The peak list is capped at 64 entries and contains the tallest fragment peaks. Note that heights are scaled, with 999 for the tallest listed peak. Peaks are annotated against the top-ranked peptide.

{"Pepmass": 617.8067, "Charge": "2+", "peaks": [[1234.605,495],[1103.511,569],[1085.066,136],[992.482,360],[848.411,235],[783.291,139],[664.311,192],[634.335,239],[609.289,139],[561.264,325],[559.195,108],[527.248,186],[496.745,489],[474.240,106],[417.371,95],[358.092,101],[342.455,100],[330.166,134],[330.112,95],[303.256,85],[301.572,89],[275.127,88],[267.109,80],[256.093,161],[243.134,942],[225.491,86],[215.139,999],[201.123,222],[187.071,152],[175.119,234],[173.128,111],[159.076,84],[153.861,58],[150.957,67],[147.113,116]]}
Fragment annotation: 173.13 -> int. SL-CO, 201.12 -> int. SL, 215.14 -> a2, 243.13 -> b2, 267.11 -> int. HE, 275.13 -> int. HH, 330.17 -> b3, 496.75 -> y8++, 527.25 -> y4, 561.26 -> y9++, 609.29 -> p-NH3++, 664.31 -> y5, 992.48 -> y8, 1103.51 -> b9, 1234.61 -> p
First choice: LESLQHHEEL
Estimated confidence: almost certain, 99%
PTMs: none | Formula: C53H83N15O19 | Precursor mass error: -0.1 ppm | Bond coverage: 6 of 9 | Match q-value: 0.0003 | Protein match: ATP-dependent 6-phosphofructokinase, platelet type (Pfkp, Q9WUA3) | Location: 775-784 | Species: Mus musculus | Neutral mass: 1233.599 Da | Residues the ladder does not order: L4-Q5, H7-E9

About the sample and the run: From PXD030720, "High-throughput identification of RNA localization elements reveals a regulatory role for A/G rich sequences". The analysed material came from Mus musculus. Experimental condition: material: RNA pull-down eluate from differentiated neuronal cell lysate; extract: desthiobiotinylated RNA affinity purification. Proteolysis was carried out with trypsin. These spectra were measured on Q Exactive HF. Charge deconvolution was applied to those fragments whose charge was readable.